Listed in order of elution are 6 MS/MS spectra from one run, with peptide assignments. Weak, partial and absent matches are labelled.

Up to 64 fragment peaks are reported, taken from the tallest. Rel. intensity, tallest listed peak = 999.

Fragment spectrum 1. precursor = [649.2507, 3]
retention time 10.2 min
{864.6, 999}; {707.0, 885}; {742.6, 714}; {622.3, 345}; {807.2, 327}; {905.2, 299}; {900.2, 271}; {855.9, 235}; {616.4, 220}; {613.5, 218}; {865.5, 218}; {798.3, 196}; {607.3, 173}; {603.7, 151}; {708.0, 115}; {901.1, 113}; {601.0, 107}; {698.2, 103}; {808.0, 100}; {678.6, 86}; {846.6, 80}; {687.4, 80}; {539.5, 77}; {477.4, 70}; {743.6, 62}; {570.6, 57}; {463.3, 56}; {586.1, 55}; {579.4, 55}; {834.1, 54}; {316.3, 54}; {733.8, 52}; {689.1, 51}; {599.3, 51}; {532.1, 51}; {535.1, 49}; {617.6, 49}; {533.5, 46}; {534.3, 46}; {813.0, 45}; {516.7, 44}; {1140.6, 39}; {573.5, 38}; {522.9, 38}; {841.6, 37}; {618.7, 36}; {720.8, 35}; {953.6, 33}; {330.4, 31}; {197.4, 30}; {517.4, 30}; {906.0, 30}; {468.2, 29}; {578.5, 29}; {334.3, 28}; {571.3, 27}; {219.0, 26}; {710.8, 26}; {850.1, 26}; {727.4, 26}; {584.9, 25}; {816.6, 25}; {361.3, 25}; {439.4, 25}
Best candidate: M(ox)ADEAGSEADHEGTH(cam)STK 55% or M(ox)ADEAGSEADHE(cam)GTHSTK 10% or M(ox)ADEAGSEADH(cam)EGTHSTK 5% or other 30%
Matched peaks for the first candidate:
{864.6, 999} [y16++]; {707.0, 885} [y13++]; {742.6, 714} [y14++]; {622.3, 345} [unknown]; {807.2, 327} [y15++ or b8]; {905.2, 299} [unknown]; {900.2, 271} [y17++ or b17++]; {855.9, 235} [unknown]; {616.4, 220} [unknown]; {613.5, 218} [unknown]; {865.5, 218} [unknown]; {798.3, 196} [unknown]; {607.3, 173} [unknown]; {603.7, 151} [unknown]; {708.0, 115} [unknown]; {901.1, 113} [unknown]; {601.0, 107} [unknown]; {698.2, 103} [y13-H2O++ or y13-NH3++]; {808.0, 100} [unknown]; {678.6, 86} [y12++]; {846.6, 80} [unknown]; {687.4, 80} [y6]; {539.5, 77} [unknown]; {477.4, 70} [unknown]; {743.6, 62} [unknown]; {570.6, 57} [unknown]; {463.3, 56} [b4]; {586.1, 55} [unknown]; {579.4, 55} [unknown]; {834.1, 54} [unknown]; {316.3, 54} [unknown]; {733.8, 52} [unknown]; {689.1, 51} [unknown]; {599.3, 51} [unknown]; {532.1, 51} [unknown]; {535.1, 49} [unknown]; {617.6, 49} [unknown]; {533.5, 46} [unknown]; {534.3, 46} [unknown]; {813.0, 45} [unknown]; {516.7, 44} [unknown]; {1140.6, 39} [unknown]; {573.5, 38} [unknown]; {522.9, 38} [unknown]; {841.6, 37} [unknown]; {618.7, 36} [unknown]; {720.8, 35} [unknown]; {953.6, 33} [y8]; {330.4, 31} [unknown]; {197.4, 30} [unknown]; {517.4, 30} [unknown]; {906.0, 30} [unknown]; {468.2, 29} [unknown]; {578.5, 29} [unknown]; {334.3, 28} [b3]; {571.3, 27} [unknown]; {219.0, 26} [b2]; {710.8, 26} [unknown]; {850.1, 26} [unknown]; {727.4, 26} [unknown]; {584.9, 25} [unknown]; {816.6, 25} [unknown]; {361.3, 25} [unknown]; {439.4, 25} [unknown]

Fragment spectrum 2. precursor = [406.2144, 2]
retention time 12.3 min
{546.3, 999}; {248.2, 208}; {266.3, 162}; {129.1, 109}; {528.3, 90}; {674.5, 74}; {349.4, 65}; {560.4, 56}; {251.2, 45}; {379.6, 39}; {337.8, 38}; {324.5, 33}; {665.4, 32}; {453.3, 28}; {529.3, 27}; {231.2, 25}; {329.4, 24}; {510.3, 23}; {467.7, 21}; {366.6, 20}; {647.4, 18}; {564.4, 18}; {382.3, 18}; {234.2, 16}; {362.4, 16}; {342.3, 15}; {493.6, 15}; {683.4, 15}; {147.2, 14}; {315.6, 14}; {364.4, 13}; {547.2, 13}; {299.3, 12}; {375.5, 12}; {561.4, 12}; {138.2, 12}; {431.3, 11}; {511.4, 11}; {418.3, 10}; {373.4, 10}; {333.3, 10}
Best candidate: HKPSNTK 98%
PTMs: none | Intensity explained: 73% | Stretches of unproven order: P3-T6
Matched peaks:
{546.3, 999} [y5]; {248.2, 208} [y2 or b2-H2O]; {266.3, 162} [b2]; {129.1, 109} [y1-H2O]; {528.3, 90} [y5-H2O]; {674.5, 74} [y6]; {349.4, 65} [unknown]; {560.4, 56} [unknown]; {251.2, 45} [unknown]; {379.6, 39} [unknown]; {337.8, 38} [y6++]; {324.5, 33} [unknown]; {665.4, 32} [b6]; {453.3, 28} [unknown]; {529.3, 27} [unknown]; {231.2, 25} [y2-NH3]; {329.4, 24} [unknown]; {510.3, 23} [unknown]; {467.7, 21} [unknown]; {366.6, 20} [unknown]; {647.4, 18} [unknown]; {564.4, 18} [unknown]; {382.3, 18} [unknown]; {234.2, 16} [unknown]; {362.4, 16} [unknown]; {342.3, 15} [unknown]; {493.6, 15} [unknown]; {683.4, 15} [unknown]; {147.2, 14} [unknown]; {315.6, 14} [unknown]; {364.4, 13} [unknown]; {547.2, 13} [y5 13C]; {299.3, 12} [unknown]; {375.5, 12} [unknown]; {561.4, 12} [unknown]; {138.2, 12} [unknown]; {431.3, 11} [unknown]; {511.4, 11} [unknown]; {418.3, 10} [unknown]; {373.4, 10} [unknown]; {333.3, 10} [unknown]

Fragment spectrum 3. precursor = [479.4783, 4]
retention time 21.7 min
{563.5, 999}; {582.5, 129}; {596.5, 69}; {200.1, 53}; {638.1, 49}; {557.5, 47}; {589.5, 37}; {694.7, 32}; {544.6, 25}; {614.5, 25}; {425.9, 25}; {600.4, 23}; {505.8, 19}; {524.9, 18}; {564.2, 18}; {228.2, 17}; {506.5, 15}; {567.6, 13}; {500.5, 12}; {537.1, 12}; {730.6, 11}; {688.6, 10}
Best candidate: (cam)-AVGDKLPEC(cam)EAVC(cam)GKPK 60% or AVGD(cam)KLPEC(cam)EAVC(cam)GKPK 5% or other 35%
Matched peaks for the first candidate:
{563.5, 999} [y15+++]; {582.5, 129} [unknown]; {596.5, 69} [y16+++]; {200.1, 53} [unknown]; {638.1, 49} [y11++]; {557.5, 47} [unknown]; {589.5, 37} [unknown]; {694.7, 32} [y12++]; {544.6, 25} [y14+++]; {614.5, 25} [b11++]; {425.9, 25} [unknown]; {600.4, 23} [unknown]; {505.8, 19} [unknown]; {524.9, 18} [unknown]; {564.2, 18} [unknown]; {228.2, 17} [unknown]; {506.5, 15} [unknown]; {567.6, 13} [unknown]; {500.5, 12} [unknown]; {537.1, 12} [unknown]; {730.6, 11} [unknown]; {688.6, 10} [unknown]

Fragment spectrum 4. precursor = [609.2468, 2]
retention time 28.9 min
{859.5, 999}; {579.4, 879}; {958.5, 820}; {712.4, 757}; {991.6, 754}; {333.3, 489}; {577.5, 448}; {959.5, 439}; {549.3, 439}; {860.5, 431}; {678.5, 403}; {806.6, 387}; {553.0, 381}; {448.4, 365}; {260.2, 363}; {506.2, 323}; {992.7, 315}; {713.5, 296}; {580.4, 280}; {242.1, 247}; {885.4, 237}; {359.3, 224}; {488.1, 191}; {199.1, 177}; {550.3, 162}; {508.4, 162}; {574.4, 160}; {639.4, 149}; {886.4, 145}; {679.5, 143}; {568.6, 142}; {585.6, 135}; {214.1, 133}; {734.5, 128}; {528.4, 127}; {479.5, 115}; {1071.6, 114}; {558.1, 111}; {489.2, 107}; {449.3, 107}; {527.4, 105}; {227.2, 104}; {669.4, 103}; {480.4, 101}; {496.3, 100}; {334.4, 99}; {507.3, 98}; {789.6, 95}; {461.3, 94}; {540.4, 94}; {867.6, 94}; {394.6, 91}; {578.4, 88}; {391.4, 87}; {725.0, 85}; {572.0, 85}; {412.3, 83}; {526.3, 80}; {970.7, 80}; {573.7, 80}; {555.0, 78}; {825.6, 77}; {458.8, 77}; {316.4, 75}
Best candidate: (cam)-SDVM(ox)YTDWK 35% or SD(cam)VM(ox)YTDWK 30% or other 35%
Matched peaks for the first candidate:
{859.5, 999} [y6]; {579.4, 879} [unknown]; {958.5, 820} [y7]; {712.4, 757} [y5]; {991.6, 754} [unknown]; {333.3, 489} [y2]; {577.5, 448} [unknown]; {959.5, 439} [y7 13C]; {549.3, 439} [y4]; {860.5, 431} [y6 13C]; {678.5, 403} [unknown]; {806.6, 387} [unknown]; {553.0, 381} [unknown]; {448.4, 365} [y3]; {260.2, 363} [b2]; {506.2, 323} [b4]; {992.7, 315} [unknown]; {713.5, 296} [y5 13C]; {580.4, 280} [unknown]; {242.1, 247} [b2-H2O]; {885.4, 237} [b7]; {359.3, 224} [b3]; {488.1, 191} [unknown]; {199.1, 177} [unknown]; {550.3, 162} [y4 13C]; {508.4, 162} [unknown]; {574.4, 160} [unknown]; {639.4, 149} [unknown]; {886.4, 145} [b7 13C]; {679.5, 143} [unknown]; {568.6, 142} [unknown]; {585.6, 135} [unknown]; {214.1, 133} [unknown]; {734.5, 128} [unknown]; {528.4, 127} [unknown]; {479.5, 115} [unknown]; {1071.6, 114} [b8]; {558.1, 111} [unknown]; {489.2, 107} [unknown]; {449.3, 107} [y3 13C]; {527.4, 105} [unknown]; {227.2, 104} [unknown]; {669.4, 103} [b5]; {480.4, 101} [unknown]; {496.3, 100} [unknown]; {334.4, 99} [unknown]; {507.3, 98} [b4 13C]; {789.6, 95} [unknown]; {461.3, 94} [unknown]; {540.4, 94} [unknown]; {867.6, 94} [unknown]; {394.6, 91} [unknown]; {578.4, 88} [unknown]; {391.4, 87} [unknown]; {725.0, 85} [unknown]; {572.0, 85} [unknown]; {412.3, 83} [unknown]; {526.3, 80} [unknown]; {970.7, 80} [unknown]; {573.7, 80} [unknown]; {555.0, 78} [unknown]; {825.6, 77} [unknown]; {458.8, 77} [unknown]; {316.4, 75} [y2-NH3]

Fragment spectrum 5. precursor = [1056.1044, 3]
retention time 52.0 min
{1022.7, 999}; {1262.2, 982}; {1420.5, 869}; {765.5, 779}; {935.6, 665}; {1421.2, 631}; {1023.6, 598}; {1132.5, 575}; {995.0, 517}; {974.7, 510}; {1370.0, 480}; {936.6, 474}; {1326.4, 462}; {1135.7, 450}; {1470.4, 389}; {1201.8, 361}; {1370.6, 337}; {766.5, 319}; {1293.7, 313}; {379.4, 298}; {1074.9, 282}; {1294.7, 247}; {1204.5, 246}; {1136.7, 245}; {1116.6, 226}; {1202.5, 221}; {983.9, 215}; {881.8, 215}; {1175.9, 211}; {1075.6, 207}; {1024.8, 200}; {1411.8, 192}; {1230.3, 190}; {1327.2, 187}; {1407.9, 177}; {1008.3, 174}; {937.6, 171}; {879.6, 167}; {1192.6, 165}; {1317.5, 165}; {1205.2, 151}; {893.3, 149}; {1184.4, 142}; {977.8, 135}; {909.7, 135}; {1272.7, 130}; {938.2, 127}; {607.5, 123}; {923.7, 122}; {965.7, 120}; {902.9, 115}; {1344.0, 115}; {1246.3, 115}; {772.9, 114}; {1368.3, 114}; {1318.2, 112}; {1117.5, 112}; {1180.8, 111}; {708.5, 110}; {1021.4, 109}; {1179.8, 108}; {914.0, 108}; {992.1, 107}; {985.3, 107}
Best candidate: none found

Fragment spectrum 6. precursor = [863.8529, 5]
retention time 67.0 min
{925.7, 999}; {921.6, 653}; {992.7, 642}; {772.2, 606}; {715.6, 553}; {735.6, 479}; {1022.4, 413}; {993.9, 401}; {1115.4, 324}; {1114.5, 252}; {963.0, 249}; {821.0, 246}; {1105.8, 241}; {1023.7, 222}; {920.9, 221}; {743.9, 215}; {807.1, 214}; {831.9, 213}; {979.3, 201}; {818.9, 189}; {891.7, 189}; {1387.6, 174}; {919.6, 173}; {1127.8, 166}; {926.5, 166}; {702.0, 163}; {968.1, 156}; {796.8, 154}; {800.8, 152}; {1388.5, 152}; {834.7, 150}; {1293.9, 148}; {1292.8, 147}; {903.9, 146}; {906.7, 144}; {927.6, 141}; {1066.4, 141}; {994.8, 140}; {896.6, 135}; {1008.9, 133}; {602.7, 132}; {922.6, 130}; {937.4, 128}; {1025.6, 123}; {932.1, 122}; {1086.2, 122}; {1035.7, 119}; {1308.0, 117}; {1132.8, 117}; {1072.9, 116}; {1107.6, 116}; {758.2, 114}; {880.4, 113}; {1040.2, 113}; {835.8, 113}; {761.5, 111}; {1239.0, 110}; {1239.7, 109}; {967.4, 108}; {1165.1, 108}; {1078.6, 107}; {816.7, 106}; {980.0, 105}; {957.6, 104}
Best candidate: LLSHC(cam)LLVTLAAHLPAEFTPAVH(cam)ASLDKFLASVSTVLTSK 20% or LLSHC(cam)LLVTLAAHLPAEFTPAVHASLD(cam)KFLASVSTVLTSK 5% or other 75%
Matched peaks for the first candidate:
{925.7, 999} [unknown]; {921.6, 653} [y9]; {992.7, 642} [y10]; {772.2, 606} [b14++]; {715.6, 553} [b13++]; {735.6, 479} [y7]; {1022.4, 413} [b28+++]; {993.9, 401} [y10 13C]; {1115.4, 324} [unknown]; {1114.5, 252} [unknown]; {963.0, 249} [unknown]; {821.0, 246} [unknown]; {1105.8, 241} [y11]; {1023.7, 222} [unknown]; {920.9, 221} [unknown]; {743.9, 215} [unknown]; {807.1, 214} [unknown]; {831.9, 213} [unknown]; {979.3, 201} [unknown]; {818.9, 189} [unknown]; {891.7, 189} [unknown]; {1387.6, 174} [y26++]; {919.6, 173} [unknown]; {1127.8, 166} [unknown]; {926.5, 166} [unknown]; {702.0, 163} [unknown]; {968.1, 156} [unknown]; {796.8, 154} [unknown]; {800.8, 152} [unknown]; {1388.5, 152} [unknown]; {834.7, 150} [y8]; {1293.9, 148} [b12 13C]; {1292.8, 147} [b12]; {903.9, 146} [unknown]; {906.7, 144} [unknown]; {927.6, 141} [unknown]; {1066.4, 141} [y20++]; {994.8, 140} [unknown]; {896.6, 135} [unknown]; {1008.9, 133} [unknown]; {602.7, 132} [unknown]; {922.6, 130} [y9 13C]; {937.4, 128} [unknown]; {1025.6, 123} [unknown]; {932.1, 122} [unknown]; {1086.2, 122} [unknown]; {1035.7, 119} [unknown]; {1308.0, 117} [unknown]; {1132.8, 117} [b10-H2O or b31+++]; {1072.9, 116} [unknown]; {1107.6, 116} [unknown]; {758.2, 114} [unknown]; {880.4, 113} [unknown]; {1040.2, 113} [unknown]; {835.8, 113} [unknown]; {761.5, 111} [unknown]; {1239.0, 110} [y23++]; {1239.7, 109} [unknown]; {967.4, 108} [unknown]; {1165.1, 108} [unknown]; {1078.6, 107} [unknown]; {816.7, 106} [unknown]; {980.0, 105} [unknown]; {957.6, 104} [unknown]

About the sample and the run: Source organism: Homo sapiens. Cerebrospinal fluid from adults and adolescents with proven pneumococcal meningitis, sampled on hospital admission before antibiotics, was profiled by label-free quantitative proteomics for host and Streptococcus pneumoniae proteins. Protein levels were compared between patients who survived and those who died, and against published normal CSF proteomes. Recorded for this sample: material: cerebrospinal fluid; clinical group: pneumococcal meningitis; time: hospital admission, before antibiotics. Protein cleavage by trypsin. Precursors were fragmented using CID; instrument: LTQ Orbitrap. Fragment m/z values are accurate only to about 0.5.